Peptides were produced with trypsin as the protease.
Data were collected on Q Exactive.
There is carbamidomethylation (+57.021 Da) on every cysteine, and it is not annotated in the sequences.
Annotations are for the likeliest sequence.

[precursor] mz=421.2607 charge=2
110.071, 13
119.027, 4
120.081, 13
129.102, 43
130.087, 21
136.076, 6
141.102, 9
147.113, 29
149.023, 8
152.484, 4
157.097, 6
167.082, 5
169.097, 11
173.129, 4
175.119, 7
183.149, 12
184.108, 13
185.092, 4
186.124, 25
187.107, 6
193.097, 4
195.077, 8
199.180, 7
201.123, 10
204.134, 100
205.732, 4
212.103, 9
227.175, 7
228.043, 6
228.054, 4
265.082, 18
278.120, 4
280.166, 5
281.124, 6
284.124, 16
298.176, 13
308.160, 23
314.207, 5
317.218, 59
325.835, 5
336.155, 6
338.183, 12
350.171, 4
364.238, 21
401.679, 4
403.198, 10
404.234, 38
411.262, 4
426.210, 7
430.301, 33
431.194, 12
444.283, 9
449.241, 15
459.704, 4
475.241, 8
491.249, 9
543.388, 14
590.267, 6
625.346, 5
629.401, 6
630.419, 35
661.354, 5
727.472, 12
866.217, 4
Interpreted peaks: 147.113 is y1 | 204.134 is y2 | 317.218 is y3 | 430.301 is y4 | 543.388 is y5 | 630.419 is y6 | 727.472 is y7 | 364.238 is y7++ | 212.103 is b2 | 129.102 is y1-H2O | 130.087 is y1-NH3 | 186.124 is y2-H2O | 187.107 is y2-NH3 | 195.077 is b2-NH3 | 281.124 is b3-H2O | 184.108 is a2 | 157.097 is internal-PS-CO | 167.082 is internal-PS-H2O | 173.129 is internal-SL-CO | 185.092 is internal-PS | 199.180 is internal-LL-CO | 201.123 is internal-SL | 227.175 is internal-LL | 280.166 is internal-PSL-H2O | 298.176 is internal-PSL | 314.207 is internal-SLL | 411.262 is internal-PSLL
Sequence: NPSLLLGK
Conf.: 0.99
Other possibilities: none found
Molecular formula: C38H68N10O11
Share of listed intensity explained: 60%
Backbone bonds with an ion: 7 of 7
Precursor neutral mass: 840.507 Da
Residues the ladder does not order: none